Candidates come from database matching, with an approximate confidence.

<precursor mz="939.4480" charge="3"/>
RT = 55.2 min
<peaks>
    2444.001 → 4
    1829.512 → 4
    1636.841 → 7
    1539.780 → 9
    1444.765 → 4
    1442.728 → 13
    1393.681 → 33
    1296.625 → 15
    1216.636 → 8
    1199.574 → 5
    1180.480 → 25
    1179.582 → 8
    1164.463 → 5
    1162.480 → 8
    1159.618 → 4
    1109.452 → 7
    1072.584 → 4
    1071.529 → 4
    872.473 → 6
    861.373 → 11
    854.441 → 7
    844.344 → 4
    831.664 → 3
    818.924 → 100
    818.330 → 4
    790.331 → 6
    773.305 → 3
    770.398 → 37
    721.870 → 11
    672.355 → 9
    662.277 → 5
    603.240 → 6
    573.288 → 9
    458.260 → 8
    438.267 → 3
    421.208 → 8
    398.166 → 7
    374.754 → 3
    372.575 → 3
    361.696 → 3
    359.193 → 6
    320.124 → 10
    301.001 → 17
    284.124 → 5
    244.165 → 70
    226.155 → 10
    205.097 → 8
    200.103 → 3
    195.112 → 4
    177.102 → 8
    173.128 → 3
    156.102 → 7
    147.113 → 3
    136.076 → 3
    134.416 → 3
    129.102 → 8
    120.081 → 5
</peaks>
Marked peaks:
147.11: y1
244.17: y2
359.19: y3
458.26: y4
573.29: y5
672.36: y6
872.47: y7
1072.58: y9
1159.62: y10
1216.64: y11
1442.73: y13
721.87: y13 2+
1539.78: y14
770.40: y14 2+
1636.84: y15
818.92: y15 2+
854.44: y16 2+
205.10: b2
320.12: b3
603.24: b6
818.33: b8
1109.45: b10
1180.48: b11
129.10: y1-H2O
226.16: y2-H2O
1162.48: b11-H2O
177.10: a2
790.33: a8
195.11: internal PP
200.10: internal QA
284.12: internal PGE
398.17: internal PGEN
421.21: internal PPPE
662.28: internal PGENTY
120.08: Imm-F
136.08: Imm-Y
Likeliest peptide: GFDPGENTYQAPPPEGSSLK[Lactyl]VDVDPK, probability 0.90
Elemental formula: C124H186N30O45
Error: +1.2 ppm
Matched intensity: 76%
Cleavages seen: 18 of 25
Protein match: Aconitate hydratase, mitochondrial (LOC113212980, A0A6J1T3X7)
Position in protein: 541-566
Order not fixed by the main ion series: G1-F2, P4-E6, N7-T8, Y9-Q10, P14-E15, S18-L19

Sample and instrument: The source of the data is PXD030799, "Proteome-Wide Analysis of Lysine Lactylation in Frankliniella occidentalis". In terms of species, the sample is from Frankliniella sp. BIOUG14947-G11. Recorded for this sample: material: whole insect; extract: anti-lactyllysine immunoaffinity enrichment. Enzyme: trypsin. The peptide ions were fragmented by HCD; the mass spectrometer was Q Exactive HF.